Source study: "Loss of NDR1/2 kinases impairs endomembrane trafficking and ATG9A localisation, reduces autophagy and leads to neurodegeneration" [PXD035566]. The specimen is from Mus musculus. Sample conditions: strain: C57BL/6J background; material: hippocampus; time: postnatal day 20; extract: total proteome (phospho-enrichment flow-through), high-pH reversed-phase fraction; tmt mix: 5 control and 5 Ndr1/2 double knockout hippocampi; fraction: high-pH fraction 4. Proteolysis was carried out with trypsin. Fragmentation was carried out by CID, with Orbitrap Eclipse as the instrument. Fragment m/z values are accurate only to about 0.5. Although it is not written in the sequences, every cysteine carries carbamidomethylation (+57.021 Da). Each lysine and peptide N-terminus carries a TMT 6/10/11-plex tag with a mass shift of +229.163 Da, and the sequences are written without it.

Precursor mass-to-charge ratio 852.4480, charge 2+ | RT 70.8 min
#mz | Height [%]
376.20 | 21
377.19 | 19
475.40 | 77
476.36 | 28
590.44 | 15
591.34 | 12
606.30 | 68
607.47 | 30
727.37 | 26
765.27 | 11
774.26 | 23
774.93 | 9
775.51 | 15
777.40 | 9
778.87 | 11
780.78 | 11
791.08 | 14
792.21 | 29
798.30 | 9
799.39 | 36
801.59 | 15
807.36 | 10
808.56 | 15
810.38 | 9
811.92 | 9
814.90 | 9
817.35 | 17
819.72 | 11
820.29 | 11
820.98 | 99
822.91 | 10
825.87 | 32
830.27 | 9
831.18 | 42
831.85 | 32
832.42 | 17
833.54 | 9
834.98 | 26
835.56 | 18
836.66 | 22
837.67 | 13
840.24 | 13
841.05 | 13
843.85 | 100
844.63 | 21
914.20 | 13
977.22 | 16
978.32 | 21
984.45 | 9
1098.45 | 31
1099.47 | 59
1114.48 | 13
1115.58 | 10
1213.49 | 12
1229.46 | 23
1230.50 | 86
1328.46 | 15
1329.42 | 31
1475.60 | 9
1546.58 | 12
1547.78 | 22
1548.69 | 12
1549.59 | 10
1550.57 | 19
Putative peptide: FNDNAWHDVK
Match confidence: near certain, 99%
Modifications: only the fixed ones; Molecular formula: C72[13C]8H116N18[15N]2O21; Theoretical neutral mass: 1702.8833 Da; Precursor error: -1.1 ppm; Explained intensity: 35%; Bonds covered: 8 of 9; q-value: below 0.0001; Precursor neutral mass: 1702.881 Da; Stretches of unproven order: A5-W6
Assignments:
- y(1), 376.20
- b(1), 377.19
- y(2), 475.40
- y(2) isotope, 476.36
- y(3), 590.44
- b(3), 606.30
- b(3) isotope, 607.47
- y(4), 727.37
- b(5)-NH3, 774.26
- precursor-H2O²⁺, 843.85
- y(6), 984.45
- y(7), 1098.45
- b(7), 1114.48
- b(7) isotope, 1115.58
- y(8), 1213.49
- b(8), 1229.46
- b(9), 1328.46